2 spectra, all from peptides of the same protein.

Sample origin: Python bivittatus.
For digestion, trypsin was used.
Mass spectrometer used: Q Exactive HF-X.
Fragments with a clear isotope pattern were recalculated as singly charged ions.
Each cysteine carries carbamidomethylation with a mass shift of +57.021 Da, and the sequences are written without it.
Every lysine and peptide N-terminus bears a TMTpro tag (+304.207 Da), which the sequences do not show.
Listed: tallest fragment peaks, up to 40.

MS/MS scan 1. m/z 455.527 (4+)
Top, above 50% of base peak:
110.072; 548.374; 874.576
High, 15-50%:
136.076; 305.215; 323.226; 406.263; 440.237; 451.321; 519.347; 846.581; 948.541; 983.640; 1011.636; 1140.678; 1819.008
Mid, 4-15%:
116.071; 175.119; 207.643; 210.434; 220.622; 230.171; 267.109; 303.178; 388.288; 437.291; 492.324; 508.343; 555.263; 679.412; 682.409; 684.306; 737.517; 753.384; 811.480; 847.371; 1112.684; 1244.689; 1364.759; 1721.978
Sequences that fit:
* KHHEMPK	99%
Peak labels: immonium H = 110.072, int. HE = 267.109, intact tag = 305.215, y1 = 451.321, y2 = 548.374, y3 = 679.412, b1 = 737.517, a2 = 846.581, b2 = 874.576, a3 = 983.640, b3 = 1011.636, a4 = 1112.684, b4 = 1140.678

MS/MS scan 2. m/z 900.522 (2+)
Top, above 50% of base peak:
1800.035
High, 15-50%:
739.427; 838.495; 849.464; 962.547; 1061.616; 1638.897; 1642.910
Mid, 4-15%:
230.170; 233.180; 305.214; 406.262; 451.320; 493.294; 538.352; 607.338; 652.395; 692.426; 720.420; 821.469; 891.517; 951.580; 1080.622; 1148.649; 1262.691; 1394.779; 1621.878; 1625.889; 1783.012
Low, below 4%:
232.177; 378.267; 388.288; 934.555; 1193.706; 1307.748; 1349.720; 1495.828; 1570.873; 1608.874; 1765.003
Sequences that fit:
* TSNLEIVSNSK	99%
Peak labels: intact tag = 305.214, a1 = 378.267, b1 = 406.262, y1 = 451.320, b2 = 493.294, y2 = 538.352, b3 = 607.338, y3 = 652.395, a4 = 692.426, b4 = 720.420, y4 = 739.427, y5-17 = 821.469, y5 = 838.495, b5 = 849.464, precursor-18(2+) = 891.517, y6-17 = 934.555, y6 = 951.580, b6 = 962.547, b7 = 1061.616, y7 = 1080.622, b8 = 1148.649, y8 = 1193.706, b9 = 1262.691, y9 = 1307.748, b10 = 1349.720, y10 = 1394.779, precursor = 1800.035

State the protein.
Protein ADP-ribosylarginine hydrolase-like protein 1 isoform X1 (ADPRHL1, A0A9F5MPV3).